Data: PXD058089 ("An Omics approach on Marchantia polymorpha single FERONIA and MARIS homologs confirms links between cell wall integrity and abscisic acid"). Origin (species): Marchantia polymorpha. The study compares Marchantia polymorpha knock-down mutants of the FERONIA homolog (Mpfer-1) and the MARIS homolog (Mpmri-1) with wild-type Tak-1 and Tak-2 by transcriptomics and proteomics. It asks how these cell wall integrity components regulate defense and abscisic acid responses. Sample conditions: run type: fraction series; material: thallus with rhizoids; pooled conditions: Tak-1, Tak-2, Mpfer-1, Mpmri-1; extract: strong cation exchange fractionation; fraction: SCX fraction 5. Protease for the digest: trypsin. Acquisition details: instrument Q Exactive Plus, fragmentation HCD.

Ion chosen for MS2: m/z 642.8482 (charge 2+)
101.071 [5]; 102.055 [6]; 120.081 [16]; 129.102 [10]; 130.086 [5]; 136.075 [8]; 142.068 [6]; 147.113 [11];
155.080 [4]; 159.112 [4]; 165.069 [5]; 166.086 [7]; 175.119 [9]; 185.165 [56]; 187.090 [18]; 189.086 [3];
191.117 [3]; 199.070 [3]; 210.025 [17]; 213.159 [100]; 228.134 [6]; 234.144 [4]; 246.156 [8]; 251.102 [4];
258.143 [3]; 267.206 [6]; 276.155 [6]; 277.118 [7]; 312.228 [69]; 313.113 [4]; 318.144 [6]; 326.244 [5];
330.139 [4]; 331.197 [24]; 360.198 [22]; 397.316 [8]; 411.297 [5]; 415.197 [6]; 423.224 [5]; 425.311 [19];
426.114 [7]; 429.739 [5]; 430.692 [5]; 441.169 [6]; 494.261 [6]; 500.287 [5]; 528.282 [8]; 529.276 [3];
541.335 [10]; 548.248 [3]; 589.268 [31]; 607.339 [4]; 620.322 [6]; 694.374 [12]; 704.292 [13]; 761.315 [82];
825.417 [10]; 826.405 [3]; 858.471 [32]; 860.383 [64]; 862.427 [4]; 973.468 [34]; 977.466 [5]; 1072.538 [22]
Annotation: y1 +R (175.119) | y4 +GAG (360.198) | y7 +GGD (589.268) | y8 +D (704.292) | y9 +G (761.315) | y10 +V (860.383) | y10++ (430.692) | y11 +I (973.468) | y12 +V (1072.538) | b2 +LV (213.159) | b3 +V (312.228) | b4 +I (425.311) | a2 (185.165) | a4 (397.316) | int VVIV (411.297)
Putative peptide: LVVIVGDGGDGAGR - near certain
Bond coverage: 8 of 13
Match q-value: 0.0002
Measured neutral mass: 1283.682 Da